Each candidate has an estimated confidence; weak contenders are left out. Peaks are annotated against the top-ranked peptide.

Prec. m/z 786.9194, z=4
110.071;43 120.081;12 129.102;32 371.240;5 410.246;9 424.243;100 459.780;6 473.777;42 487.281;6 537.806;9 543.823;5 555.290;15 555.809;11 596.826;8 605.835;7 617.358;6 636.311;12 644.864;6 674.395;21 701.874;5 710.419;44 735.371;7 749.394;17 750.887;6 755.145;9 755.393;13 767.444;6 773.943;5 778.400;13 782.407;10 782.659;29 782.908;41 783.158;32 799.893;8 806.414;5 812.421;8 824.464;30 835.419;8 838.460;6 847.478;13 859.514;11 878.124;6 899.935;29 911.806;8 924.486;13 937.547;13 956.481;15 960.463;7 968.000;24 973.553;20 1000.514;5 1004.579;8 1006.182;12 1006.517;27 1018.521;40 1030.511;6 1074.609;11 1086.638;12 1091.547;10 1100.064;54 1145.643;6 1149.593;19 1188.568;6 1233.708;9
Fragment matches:
ion	m/z
y6	674.395
y8 +GK	859.514
y9 +N	973.553
y9++	487.281
y10 +L	1086.638
y10++	543.823
y11 +F	1233.708
y11++	617.358
y14++ +AEL	773.943
y15++ +E	838.460
y17++ +GD	924.486
y18++ +S	968.000
y19++ +T	1018.521
y20++ +Y	1100.064
y21++ +V	1149.593
y22+++ +H	812.421
y28+++	1006.182
b7	710.419
b8 +H	847.478
b8++	424.243
b9++ +V	473.777
b11++ +YT	605.835
b14++ +SGD	735.371
b15++ +E	799.893
b16++ +A	835.419
b17++ +E	899.935
b18++ +L	956.481
y1-H2O	129.102
y20-NH3++	1091.547
b11-H2O++	596.826
precursor-H2O++++	782.407
precursor-NH3++++	782.659
immonium H	110.071
immonium F	120.081
precursor-NH3++++ isotope	782.908
precursor-NH3++++ 2nd isotope	783.158
y28+++ isotope	1006.517
Call: KGQVTPVHVYTSGDEAELFLNGKSQGVRK (confidence 0.99)
Formula: C138H222N40O44; Theoretical neutral mass: 3143.6364 Da; Precursor mass error: +3.9 ppm; Intensity explained: 76%; Bond coverage: 16 of 28; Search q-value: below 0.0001; Protein: Glycoside hydrolase family 2 sugar binding (Amuc_0290, B2UMS6); Measured neutral mass: 3143.648 Da
Looks chimeric with: AVDAAAHLGPDALPVR/2 at m/z 786.93, with y3 371.240, b7 636.311, b8 749.394, y7 767.444, b9 806.414, y8 824.464, y9 937.547, y10 1074.609, y11 1145.643

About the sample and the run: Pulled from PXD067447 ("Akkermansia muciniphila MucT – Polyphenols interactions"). The sample was sourced from Akkermansia muciniphila ATCC BAA-835. Sample conditions: strain: MucT (ATCC BAA-835); material: cells; medium: basal medium; treatment: vehicle control; time: 21 h. Peptides were generated by digestion with trypsin. Fragmentation: HCD; instrument: Orbitrap Exploris 480.